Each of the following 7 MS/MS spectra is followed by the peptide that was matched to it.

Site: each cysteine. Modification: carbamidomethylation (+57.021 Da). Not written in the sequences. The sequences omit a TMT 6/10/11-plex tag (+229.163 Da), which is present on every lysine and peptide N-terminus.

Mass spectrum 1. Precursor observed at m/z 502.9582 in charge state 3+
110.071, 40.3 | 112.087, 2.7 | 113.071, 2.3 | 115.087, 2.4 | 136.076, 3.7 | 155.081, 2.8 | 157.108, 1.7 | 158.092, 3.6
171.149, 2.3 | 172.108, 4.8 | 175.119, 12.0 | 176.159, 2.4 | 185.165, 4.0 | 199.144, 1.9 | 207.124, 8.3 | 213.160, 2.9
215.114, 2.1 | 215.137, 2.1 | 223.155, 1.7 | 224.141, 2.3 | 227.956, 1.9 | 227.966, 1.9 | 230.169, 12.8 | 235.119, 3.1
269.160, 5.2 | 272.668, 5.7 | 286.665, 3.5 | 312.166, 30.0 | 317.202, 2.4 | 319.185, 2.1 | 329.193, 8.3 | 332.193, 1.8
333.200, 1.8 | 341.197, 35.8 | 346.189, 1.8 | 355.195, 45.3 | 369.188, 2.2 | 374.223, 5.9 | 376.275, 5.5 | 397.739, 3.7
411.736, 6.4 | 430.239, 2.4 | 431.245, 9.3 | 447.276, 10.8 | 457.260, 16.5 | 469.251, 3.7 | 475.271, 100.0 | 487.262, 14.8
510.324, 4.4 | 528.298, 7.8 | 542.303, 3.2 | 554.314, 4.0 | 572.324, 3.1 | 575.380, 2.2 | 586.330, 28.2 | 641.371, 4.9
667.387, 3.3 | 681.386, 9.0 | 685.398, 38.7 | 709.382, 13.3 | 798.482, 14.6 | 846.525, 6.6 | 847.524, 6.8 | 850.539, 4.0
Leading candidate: SGTPHIVVGTPGR (prob. 0.99)
Formula: C63[13C]4H112N19[15N]O19
What each peak is: {"b3": 475.271, "b5++": 355.195, "imm(H)": 110.071, "y7": 685.398, "y3-NH3": 312.166, "y6": 586.330, "b3-H2O": 457.260, "y5": 487.262, "y8": 798.482, "b5": 709.382, "cleaved tag": 230.169, "y1": 175.119, "a3": 447.276, "a5": 681.386, "y3": 329.193, "int(PH-CO)": 207.124, "b6++": 411.736, "b2": 374.223, "int(IV-CO)": 185.165, "b4-H2O": 554.314, "y5-H2O": 469.251, "y1-NH3": 158.092, "y7-H2O": 667.387, "int(PH)": 235.119, "b4": 572.324, "int(IV)": 213.160, "int(PG)": 155.081, "imm(R-NH3)": 112.087, "y4": 430.239, "b1": 317.202, "int(VV-CO)": 171.149, "y2-NH3": 215.114, "int(VV)": 199.144, "b5-H2O++": 346.189, "y1-H2O": 157.108}

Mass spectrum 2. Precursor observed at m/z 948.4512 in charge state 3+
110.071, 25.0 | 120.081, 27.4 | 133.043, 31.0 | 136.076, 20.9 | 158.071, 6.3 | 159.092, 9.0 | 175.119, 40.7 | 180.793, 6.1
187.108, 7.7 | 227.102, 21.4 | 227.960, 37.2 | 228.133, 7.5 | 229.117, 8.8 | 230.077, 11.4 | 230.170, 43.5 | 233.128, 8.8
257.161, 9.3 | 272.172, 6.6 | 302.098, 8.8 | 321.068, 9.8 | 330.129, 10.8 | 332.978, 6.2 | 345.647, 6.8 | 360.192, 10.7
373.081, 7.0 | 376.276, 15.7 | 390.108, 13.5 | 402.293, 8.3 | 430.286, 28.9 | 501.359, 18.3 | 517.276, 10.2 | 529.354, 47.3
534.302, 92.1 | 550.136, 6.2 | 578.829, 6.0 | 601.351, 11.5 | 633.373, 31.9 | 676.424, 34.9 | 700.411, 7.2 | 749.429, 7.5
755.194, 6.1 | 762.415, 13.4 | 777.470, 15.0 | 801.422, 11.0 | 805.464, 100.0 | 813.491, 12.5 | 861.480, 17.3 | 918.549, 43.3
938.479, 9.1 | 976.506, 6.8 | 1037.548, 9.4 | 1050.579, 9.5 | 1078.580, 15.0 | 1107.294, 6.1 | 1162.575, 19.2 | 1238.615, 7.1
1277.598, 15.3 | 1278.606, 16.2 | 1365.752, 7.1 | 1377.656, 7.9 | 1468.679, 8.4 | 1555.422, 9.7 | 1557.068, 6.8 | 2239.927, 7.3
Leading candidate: SLVFEICCNDVDGEDVEVPYVR (prob. 0.99)
Formula: C120[13C]4H192N29[15N]O42S2
What each peak is: {"b5": 805.464, "y4": 534.302, "b3": 529.354, "cleaved tag": 230.170, "b6": 918.549, "y1": 175.119, "b4": 676.424, "y5": 633.373, "imm(C(cam))": 133.043, "b2": 430.286, "imm(F)": 120.081, "imm(Y)": 136.076, "y10": 1162.575, "a3": 501.359, "y7": 861.480, "y11 M+1": 1278.606, "y11": 1277.598, "a5": 777.470, "b7": 1078.580, "int(CND)": 390.108, "y6": 762.415, "int(ND)": 230.077, "int(DVD)": 330.129, "int(VPY)": 360.192, "y4-NH3": 517.276, "int(CC)": 321.068, "a7": 1050.579, "y2-NH3": 257.161, "int(VE)": 229.117, "int(DGE)": 302.098, "a2": 402.293, "b8": 1238.615, "y8": 976.506, "int(CCND)": 550.136}

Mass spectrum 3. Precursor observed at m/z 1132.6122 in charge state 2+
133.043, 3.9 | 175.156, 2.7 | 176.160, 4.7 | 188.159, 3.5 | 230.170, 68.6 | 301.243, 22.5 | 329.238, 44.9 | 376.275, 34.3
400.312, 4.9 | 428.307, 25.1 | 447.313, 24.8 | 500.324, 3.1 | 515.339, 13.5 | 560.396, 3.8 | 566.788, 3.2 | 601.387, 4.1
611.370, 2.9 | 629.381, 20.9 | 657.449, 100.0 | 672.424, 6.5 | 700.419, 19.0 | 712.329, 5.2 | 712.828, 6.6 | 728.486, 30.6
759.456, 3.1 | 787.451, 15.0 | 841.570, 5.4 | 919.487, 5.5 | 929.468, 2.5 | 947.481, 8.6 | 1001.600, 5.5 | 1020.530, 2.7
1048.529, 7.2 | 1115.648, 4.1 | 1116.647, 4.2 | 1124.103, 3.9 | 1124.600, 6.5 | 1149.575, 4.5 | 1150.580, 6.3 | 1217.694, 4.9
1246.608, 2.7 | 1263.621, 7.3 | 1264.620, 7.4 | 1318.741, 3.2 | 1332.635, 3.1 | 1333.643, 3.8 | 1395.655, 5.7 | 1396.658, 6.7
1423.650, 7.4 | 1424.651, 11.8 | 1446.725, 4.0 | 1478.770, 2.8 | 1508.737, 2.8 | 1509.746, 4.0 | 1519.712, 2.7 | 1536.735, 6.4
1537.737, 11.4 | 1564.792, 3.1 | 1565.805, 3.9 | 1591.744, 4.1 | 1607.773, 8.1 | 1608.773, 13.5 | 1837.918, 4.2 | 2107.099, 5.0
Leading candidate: VVSNASCTTNCLAPLAK (prob. 0.99)
Formula: C90[13C]8H168N24[15N]2O30S2
What each peak is: {"y4": 657.449, "cleaved tag": 230.170, "b1": 329.238, "y1": 376.275, "y5": 728.486, "b2": 428.307, "y2": 447.313, "a1": 301.243, "b4": 629.381, "b5": 700.419, "b6": 787.451, "b3": 515.339, "b13 M+1": 1608.773, "b11 M+1": 1424.651, "b12 M+1": 1537.737, "b7": 947.481, "b13": 1607.773, "b10 M+1": 1264.620, "b11": 1423.650, "b10": 1263.621, "b8": 1048.529, "a11 M+1": 1396.658, "a5": 672.424, "precursor-NH3++ M+1": 1124.600, "b12": 1536.735, "b9 M+1": 1150.580, "a11": 1395.655, "y7": 1001.600, "a7": 919.487, "y6": 841.570, "a2": 400.312, "b9": 1149.575, "y8 M+1": 1116.647, "a4": 601.387, "y8": 1115.648, "a12 M+1": 1509.746, "y12 M+1": 1565.805, "imm(C(cam))": 133.043, "precursor-NH3++": 1124.103, "y3": 560.396, "a6": 759.456, "y12": 1564.792, "b4-H2O": 611.370, "a12": 1508.737, "a8": 1020.530, "b12-NH3": 1519.712, "b7-H2O": 929.468}

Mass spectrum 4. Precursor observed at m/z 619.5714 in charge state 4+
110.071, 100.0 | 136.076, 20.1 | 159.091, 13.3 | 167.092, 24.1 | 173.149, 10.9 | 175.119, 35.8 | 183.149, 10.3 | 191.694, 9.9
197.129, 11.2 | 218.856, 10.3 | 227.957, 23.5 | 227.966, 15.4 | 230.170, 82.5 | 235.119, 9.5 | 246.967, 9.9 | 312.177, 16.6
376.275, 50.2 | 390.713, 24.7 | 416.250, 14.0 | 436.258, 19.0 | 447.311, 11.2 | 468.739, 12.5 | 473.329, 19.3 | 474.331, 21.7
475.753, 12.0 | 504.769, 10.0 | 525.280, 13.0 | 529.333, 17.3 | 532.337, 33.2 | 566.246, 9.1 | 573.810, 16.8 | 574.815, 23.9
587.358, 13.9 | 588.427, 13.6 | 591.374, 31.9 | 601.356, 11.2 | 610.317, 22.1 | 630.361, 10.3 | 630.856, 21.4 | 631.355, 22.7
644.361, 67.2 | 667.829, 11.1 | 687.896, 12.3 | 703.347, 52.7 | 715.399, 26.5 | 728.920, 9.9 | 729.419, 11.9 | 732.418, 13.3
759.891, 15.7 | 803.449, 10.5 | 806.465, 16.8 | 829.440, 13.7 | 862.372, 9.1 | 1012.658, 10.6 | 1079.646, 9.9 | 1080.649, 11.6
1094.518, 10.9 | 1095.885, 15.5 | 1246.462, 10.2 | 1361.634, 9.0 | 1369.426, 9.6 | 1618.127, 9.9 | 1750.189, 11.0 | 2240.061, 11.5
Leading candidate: WLDANQLADKEEYEHR (prob. 0.99)
Formula: C104[13C]8H169N27[15N]2O34
What each peak is: {"imm(H)": 110.071, "cleaved tag": 230.170, "b3": 644.361, "y9++": 703.347, "y1": 175.119, "b4": 715.399, "y7++": 610.317, "imm(Y)": 136.076, "b2": 529.333, "y2": 312.177, "y10++": 759.891, "b1": 416.250, "b5": 829.440, "imm(W)": 159.091, "y8++": 667.829, "y6": 862.372}

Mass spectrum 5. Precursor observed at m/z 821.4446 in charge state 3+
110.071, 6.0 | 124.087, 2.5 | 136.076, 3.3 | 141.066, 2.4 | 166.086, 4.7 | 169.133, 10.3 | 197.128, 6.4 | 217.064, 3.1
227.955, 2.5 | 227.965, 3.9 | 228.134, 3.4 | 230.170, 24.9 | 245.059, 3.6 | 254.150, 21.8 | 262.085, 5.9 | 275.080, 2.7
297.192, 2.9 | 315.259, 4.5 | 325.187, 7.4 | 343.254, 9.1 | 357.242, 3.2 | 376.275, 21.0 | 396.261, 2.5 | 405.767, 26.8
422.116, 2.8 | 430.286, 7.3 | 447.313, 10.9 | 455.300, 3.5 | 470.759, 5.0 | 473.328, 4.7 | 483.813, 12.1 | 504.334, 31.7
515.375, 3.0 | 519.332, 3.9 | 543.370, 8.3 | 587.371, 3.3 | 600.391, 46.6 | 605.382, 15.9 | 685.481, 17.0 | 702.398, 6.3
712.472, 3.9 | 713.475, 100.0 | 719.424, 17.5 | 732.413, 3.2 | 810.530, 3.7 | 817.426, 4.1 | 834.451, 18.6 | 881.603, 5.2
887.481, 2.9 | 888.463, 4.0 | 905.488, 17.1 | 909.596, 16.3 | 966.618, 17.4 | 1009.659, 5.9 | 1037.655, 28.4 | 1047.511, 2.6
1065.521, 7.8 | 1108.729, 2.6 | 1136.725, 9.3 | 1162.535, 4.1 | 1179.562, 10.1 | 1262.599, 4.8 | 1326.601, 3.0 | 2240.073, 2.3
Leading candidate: ISLGLPVGAVM[+15.9949]NCADNTGAK (prob. 0.99)
Formula: C99[13C]8H182N26[15N]2O33S2
What each peak is: {"b5": 713.475, "b4": 600.391, "y3": 504.334, "b9": 1037.655, "cleaved tag": 230.170, "int(PVG)": 254.150, "y1": 376.275, "y6": 834.451, "y5": 719.424, "b8": 966.618, "y7": 905.488, "a5": 685.481, "b7": 909.596, "y4": 605.382, "y2": 447.313, "int(PV-CO)": 169.133, "y9": 1179.562, "b10": 1136.725, "b1": 343.254, "b3": 543.370, "y8": 1065.521, "int(PVGA)": 325.187, "b2": 430.286, "int(PV)": 197.128, "y5-NH3": 702.398, "a9": 1009.659, "int(M[+15.9949]N)": 262.085, "a7": 881.603, "y10-CH4SO": 1262.599, "a1": 315.259, "y6-NH3": 817.426, "y9-NH3": 1162.535, "y7-NH3": 888.463, "b6": 810.530, "int(VGA)": 228.134, "y4-H2O": 587.371, "y10": 1326.601, "a3": 515.375, "y7-H2O": 887.481, "int(M[+15.9949]NC)": 422.116, "int(NC)": 275.080, "a10": 1108.729, "y8-H2O": 1047.511}

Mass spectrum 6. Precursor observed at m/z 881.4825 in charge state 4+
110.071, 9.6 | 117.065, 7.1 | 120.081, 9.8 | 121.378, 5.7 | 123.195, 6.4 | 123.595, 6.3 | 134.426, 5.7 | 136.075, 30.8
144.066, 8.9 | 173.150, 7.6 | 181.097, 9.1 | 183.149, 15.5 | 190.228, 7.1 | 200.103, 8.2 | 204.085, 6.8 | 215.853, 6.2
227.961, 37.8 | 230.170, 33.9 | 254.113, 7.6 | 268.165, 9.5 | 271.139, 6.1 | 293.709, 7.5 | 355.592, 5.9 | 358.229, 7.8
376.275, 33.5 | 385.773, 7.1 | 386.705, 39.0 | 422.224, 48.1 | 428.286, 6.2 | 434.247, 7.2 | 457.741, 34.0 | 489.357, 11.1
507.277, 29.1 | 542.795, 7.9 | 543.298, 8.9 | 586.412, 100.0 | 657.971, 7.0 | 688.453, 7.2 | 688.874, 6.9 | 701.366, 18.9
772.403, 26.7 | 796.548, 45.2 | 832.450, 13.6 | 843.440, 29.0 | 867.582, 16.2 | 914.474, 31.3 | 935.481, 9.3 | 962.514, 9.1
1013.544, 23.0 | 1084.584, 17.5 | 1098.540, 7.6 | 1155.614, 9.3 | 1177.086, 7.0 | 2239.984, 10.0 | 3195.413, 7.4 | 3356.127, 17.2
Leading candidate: EAEAAAAAVAAQSLSPSSSSASSPVAQAPIPLK (prob. 0.90)
Formula: C147[13C]8H258N38[15N]2O52
What each peak is: {"y3": 586.412, "y5": 796.548, "cleaved tag": 230.170, "y1": 376.275, "b8": 914.474, "b7": 843.440, "b6": 772.403, "b9": 1013.544, "b5": 701.366, "b10": 1084.584, "y6": 867.582, "y2": 489.357, "int(PVA)": 268.165, "b11": 1155.614, "int(AQ)": 200.103, "y3++": 293.709, "int(AAQ)": 271.139}

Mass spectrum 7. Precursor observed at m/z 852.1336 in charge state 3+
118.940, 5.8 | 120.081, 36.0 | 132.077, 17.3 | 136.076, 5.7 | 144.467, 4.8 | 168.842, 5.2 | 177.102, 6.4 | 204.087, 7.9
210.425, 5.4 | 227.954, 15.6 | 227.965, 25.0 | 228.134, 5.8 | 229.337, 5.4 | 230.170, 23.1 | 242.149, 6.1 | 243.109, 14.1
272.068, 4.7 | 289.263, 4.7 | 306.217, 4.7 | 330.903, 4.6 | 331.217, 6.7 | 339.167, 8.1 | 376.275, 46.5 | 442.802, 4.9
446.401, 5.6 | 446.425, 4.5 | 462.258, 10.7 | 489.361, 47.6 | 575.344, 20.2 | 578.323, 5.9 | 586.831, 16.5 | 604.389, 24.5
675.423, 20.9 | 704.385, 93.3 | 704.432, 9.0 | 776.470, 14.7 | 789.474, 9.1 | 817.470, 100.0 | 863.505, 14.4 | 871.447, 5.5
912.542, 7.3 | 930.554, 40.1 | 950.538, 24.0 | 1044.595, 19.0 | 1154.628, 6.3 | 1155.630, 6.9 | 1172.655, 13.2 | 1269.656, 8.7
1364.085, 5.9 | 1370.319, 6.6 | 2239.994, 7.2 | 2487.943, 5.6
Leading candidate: TMLELLNQLDGFSSTADIK (prob. 0.99)
Formula: C107[13C]8H190N24[15N]2O36S
What each peak is: {"b5": 817.470, "b4": 704.385, "y2": 489.361, "y1": 376.275, "b6": 930.554, "imm(F)": 120.081, "y3": 604.389, "y7": 950.538, "cleaved tag": 230.170, "y4": 675.423, "b3": 575.344, "b7": 1044.595, "y5": 776.470, "y6": 863.505, "int(NQ)": 243.109, "b8": 1172.655, "b2": 462.258, "a5": 789.474, "y10": 1269.656, "b6-H2O": 912.542, "b8-NH3": 1155.630, "b1": 331.217, "y9": 1154.628, "int(QL)": 242.149, "int(LN)": 228.134}

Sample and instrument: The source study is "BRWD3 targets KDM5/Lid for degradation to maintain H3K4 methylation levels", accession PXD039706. This sample is of Drosophila melanogaster origin. Peptides were generated by digestion with trypsin. The spectra come from Orbitrap Fusion, and fragmentation was by HCD.